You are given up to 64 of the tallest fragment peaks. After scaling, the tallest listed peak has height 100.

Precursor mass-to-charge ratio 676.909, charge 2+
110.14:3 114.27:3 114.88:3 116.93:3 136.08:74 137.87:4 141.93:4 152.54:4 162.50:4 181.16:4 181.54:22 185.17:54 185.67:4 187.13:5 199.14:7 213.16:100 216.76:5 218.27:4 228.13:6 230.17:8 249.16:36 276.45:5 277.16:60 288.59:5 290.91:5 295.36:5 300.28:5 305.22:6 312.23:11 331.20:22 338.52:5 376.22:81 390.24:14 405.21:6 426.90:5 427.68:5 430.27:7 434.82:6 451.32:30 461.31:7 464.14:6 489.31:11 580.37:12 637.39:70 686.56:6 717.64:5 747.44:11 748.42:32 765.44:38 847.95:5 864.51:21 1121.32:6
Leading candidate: VLYLVQGEK(tmtpro)
How sure: confident
Modified residues: a TMTpro tag on K9
Calculated mass: 1351.8036 Da
Intensity explained: 76%
Bond coverage: 7 of 8
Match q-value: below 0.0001
Precursor neutral mass: 1351.803 Da
Order not shown by the fragments: V1-L2
Annotation: 136.08 = immonium Y, 185.17 = a2, 213.16 = b2, 228.13 = int(VQ), 249.16 = int(LY-CO), 277.16 = int(LY), 305.22 = whole tag, 376.22 = b3, 390.24 = int(LYL), 451.32 = y1, 461.31 = a4, 489.31 = b4, 580.37 = y2, 637.39 = y3, 747.44 = y4-H2O, 748.42 = y4-NH3, 765.44 = y4, 864.51 = y5

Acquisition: The sample originates from Mus musculus. The sample: strain: Ts65Dn x B6C3F1 offspring; material: cerebral cortex synaptic fraction; extract: Triton-insoluble synaptic fraction. Digestion protease: trypsin. MS used: Orbitrap Fusion.